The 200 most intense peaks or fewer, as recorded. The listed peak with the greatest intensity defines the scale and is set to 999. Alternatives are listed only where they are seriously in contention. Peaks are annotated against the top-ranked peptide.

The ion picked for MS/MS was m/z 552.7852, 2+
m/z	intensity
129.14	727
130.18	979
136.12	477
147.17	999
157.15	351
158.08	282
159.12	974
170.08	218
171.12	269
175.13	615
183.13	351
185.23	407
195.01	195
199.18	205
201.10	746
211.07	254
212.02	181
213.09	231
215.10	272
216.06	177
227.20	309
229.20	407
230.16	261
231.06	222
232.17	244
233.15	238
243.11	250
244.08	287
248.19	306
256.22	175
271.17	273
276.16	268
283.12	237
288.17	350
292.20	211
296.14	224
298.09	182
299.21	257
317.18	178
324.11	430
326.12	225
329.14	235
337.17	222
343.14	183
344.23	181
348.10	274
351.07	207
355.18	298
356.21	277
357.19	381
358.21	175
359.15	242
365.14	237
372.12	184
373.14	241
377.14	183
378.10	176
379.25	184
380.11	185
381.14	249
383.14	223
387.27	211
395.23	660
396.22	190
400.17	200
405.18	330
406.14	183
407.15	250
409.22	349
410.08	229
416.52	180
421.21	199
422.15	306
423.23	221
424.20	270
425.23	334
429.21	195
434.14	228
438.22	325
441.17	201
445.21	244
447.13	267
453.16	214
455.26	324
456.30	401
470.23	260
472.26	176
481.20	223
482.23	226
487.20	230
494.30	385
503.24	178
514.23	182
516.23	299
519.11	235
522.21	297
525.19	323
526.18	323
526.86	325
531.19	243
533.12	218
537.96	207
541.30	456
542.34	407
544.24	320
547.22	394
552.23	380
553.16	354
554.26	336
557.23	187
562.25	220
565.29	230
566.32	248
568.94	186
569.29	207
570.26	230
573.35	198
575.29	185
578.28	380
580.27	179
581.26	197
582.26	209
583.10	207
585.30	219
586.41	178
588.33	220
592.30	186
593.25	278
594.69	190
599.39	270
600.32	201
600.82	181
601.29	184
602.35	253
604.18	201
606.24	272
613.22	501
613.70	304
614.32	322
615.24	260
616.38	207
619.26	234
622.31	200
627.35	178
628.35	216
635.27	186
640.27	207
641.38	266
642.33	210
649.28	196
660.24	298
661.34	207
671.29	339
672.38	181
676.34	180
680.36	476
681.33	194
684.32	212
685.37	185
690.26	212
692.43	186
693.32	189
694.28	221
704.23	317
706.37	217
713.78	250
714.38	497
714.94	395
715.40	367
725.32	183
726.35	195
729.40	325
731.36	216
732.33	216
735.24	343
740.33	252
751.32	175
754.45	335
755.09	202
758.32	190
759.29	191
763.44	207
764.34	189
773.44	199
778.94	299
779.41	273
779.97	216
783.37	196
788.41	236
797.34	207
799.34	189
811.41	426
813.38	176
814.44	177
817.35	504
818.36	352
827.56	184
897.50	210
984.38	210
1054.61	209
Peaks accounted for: [(129.14, "y1-H2O"), (147.17, "y1"), (248.19, "y2"), (288.17, "b2"), (395.23, "y3"), (396.22, "y3+i"), (407.15, "b3-H2O"), (409.22, "y6^2"), (425.23, "b3"), (494.30, "y4"), (593.25, "b4-H2O"), (680.36, "y5"), (681.33, "y5+i"), (817.35, "y6")]
Best hit: WTHWVFTK
Assignment confidence: high
PTMs: none
Calculated mass: 1103.5553 Da
Error: +0.5 ppm
Matched intensity: 11%
Bonds covered: 6 of 7
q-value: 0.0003
Protein match: LamG-like jellyroll fold domain-containing protein (Tery_2255, Q112U0)
Observed mass: 1103.556 Da

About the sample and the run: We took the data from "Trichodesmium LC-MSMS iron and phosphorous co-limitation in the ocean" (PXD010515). Origin (species): Trichodesmium erythraeum IMS101. The sample: strain: IMS101. Proteins were proteolysed with trypsin. The measurements were made on Orbitrap Fusion. Fragments were measured at unit resolution, so match them within 0.5 m/z.